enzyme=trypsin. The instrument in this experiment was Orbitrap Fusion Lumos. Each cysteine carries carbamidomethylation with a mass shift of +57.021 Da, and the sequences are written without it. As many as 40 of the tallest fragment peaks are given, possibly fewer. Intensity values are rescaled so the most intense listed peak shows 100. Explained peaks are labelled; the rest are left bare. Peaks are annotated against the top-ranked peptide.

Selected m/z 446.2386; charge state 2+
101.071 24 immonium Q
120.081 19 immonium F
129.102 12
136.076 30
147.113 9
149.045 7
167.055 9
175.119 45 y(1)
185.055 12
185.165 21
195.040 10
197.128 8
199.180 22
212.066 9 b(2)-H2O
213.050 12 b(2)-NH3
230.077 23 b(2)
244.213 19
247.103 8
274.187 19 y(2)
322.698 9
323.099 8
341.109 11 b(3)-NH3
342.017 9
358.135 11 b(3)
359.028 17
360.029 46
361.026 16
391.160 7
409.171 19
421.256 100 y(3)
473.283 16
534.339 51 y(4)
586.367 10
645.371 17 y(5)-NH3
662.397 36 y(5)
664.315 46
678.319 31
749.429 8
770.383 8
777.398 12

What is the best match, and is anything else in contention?
DNQIFVR
Reliability: confident, 99%

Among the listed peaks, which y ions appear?
y1, y2, y3, y4 and y5.

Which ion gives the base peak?
m/z 421.256: y(3), the last 3 residues (FVR), charge 1+.

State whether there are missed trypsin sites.
Missed cleavages: none.